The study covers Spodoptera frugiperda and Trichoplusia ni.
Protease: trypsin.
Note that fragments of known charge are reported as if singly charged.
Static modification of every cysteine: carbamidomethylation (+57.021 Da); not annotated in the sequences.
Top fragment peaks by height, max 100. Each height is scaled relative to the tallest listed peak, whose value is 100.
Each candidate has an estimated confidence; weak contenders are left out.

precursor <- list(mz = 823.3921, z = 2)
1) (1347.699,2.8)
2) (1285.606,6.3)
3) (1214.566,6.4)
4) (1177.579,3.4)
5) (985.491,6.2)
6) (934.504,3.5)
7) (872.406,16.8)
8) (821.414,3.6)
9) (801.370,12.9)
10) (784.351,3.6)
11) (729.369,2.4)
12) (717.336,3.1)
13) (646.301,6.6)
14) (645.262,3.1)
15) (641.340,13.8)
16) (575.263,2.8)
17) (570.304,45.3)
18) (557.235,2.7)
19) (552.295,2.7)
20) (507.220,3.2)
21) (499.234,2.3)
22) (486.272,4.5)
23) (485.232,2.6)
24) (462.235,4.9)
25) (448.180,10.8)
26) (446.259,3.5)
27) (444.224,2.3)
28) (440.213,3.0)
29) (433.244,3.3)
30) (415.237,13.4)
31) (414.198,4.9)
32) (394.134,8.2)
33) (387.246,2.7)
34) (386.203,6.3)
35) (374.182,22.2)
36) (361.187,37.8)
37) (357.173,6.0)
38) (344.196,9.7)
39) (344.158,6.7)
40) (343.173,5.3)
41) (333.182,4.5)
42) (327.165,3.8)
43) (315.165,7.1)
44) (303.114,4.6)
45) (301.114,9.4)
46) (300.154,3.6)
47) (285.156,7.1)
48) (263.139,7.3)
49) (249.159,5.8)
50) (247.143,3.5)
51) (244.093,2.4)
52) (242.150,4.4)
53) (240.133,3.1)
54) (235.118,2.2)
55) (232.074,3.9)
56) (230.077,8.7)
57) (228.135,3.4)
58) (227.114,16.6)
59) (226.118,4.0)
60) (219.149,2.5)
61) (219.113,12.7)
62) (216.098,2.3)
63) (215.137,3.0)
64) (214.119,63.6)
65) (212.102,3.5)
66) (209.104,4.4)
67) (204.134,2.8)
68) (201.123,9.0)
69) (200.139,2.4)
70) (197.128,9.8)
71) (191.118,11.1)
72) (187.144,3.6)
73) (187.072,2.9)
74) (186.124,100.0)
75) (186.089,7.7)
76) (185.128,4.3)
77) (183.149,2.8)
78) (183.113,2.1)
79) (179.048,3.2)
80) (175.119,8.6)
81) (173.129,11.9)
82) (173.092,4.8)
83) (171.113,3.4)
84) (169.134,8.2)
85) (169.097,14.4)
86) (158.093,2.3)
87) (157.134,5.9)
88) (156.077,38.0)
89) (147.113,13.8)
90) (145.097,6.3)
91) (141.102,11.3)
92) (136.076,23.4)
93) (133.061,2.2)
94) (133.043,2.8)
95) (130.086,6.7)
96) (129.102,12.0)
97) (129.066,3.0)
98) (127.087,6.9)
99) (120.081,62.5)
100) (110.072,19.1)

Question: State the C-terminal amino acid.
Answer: That is histidine (H).

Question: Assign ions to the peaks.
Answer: H immonium 110.072; F immonium 120.081; AG internal 129.066; C(cam) immonium 133.043; AP-CO internal 141.102; y1 156.077; IA-CO internal 157.134; AP internal 169.097; PV-CO internal 169.134; IA internal 185.128; AGG internal 186.089; a2 186.124; FA-CO internal 191.118; PV internal 197.128; y2-H2O 209.104; b2 214.119; FA internal 219.113; VF-CO internal 219.149; y2 227.114; GGD internal 230.077; AC internal 232.074; VF internal 247.143; DIA internal 300.154; AGGD internal 301.114; ACA internal 303.114; b3-H2O 343.173; b3-NH3 344.158; PVF internal 344.196; b3 361.187; y3 374.182; APVF internal 415.237; y5 570.304; y6 641.340; y7 801.370; y8 872.406; y9 985.491; y12 1214.566; y13 1285.606

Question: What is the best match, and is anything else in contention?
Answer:
1) NVFAGGDIACAPVFAH - 0.99